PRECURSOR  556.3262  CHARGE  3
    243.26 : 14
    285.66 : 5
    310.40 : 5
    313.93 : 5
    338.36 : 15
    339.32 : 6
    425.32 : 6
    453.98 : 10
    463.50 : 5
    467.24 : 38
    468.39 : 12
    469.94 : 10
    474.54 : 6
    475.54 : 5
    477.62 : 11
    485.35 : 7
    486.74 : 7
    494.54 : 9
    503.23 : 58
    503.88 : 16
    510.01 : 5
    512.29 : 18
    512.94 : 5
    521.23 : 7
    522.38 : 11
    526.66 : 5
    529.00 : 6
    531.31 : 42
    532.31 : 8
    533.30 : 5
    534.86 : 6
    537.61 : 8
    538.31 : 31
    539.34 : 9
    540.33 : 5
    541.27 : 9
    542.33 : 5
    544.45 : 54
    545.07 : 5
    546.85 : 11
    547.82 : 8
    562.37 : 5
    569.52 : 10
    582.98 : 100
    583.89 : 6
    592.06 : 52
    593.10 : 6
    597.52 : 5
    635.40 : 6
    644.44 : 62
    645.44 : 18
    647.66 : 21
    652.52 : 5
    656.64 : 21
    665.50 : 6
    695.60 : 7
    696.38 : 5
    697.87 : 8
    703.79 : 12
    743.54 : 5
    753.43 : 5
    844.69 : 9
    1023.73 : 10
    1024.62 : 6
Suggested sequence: ELLEPLQTVIGVVEK
Posterior probability: 0.99
Modifications: none
Precursor error: +0.9 ppm
Intensity explained: 58%
Cleavages seen: 9 of 14
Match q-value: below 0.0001
Observed mass: 1665.957 Da
Stretches of unproven order: E1-L2, P5-L6, V12-K15
Annotated peaks:
    243.26 : 14 <b2>
    285.66 : 5 <?>
    310.40 : 5 <?>
    313.93 : 5 <?>
    338.36 : 15 <b3-H2O>
    339.32 : 6 <?>
    425.32 : 6 <?>
    453.98 : 10 <b8-H2O^2>
    463.50 : 5 <?>
    467.24 : 38 <b4-H2O>
    468.39 : 12 <b4-H2O isotope>
    469.94 : 10 <?>
    474.54 : 6 <y4>
    475.54 : 5 <?>
    477.62 : 11 <?>
    485.35 : 7 <b4>
    486.74 : 7 <?>
    494.54 : 9 <?>
    503.23 : 58 <b9-H2O^2>
    503.88 : 16 <?>
    510.01 : 5 <?>
    512.29 : 18 <b9^2>
    512.94 : 5 <?>
    521.23 : 7 <?>
    522.38 : 11 <?>
    526.66 : 5 <?>
    529.00 : 6 <?>
    531.31 : 42 <y5>
    532.31 : 8 <y5 isotope>
    533.30 : 5 <?>
    534.86 : 6 <?>
    537.61 : 8 <?>
    538.31 : 31 <?>
    539.34 : 9 <?>
    540.33 : 5 <?>
    541.27 : 9 <?>
    542.33 : 5 <?>
    544.45 : 54 <?>
    545.07 : 5 <?>
    546.85 : 11 <?>
    547.82 : 8 <?>
    562.37 : 5 <?>
    569.52 : 10 <?>
    582.98 : 100 <y11-H2O^2>
    583.89 : 6 <?>
    592.06 : 52 <y11^2>
    593.10 : 6 <?>
    597.52 : 5 <b11^2>
    635.40 : 6 <?>
    644.44 : 62 <y6>
    645.44 : 18 <y6 isotope>
    647.66 : 21 <?>
    652.52 : 5 <?>
    656.64 : 21 <y12^2>
    665.50 : 6 <?>
    695.60 : 7 <b6>
    696.38 : 5 <?>
    697.87 : 8 <?>
    703.79 : 12 <?>
    743.54 : 5 <y7>
    753.43 : 5 <?>
    844.69 : 9 <y8>
    1023.73 : 10 <b9>
    1024.62 : 6 <b9 isotope>

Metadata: The study's record names Bathymodiolus thermophilus and Bathymodiolus azoricus. The sample: material: gill tissue. Digestion: trypsin. Low-resolution MS/MS; allow 0.5 m/z on fragment masses.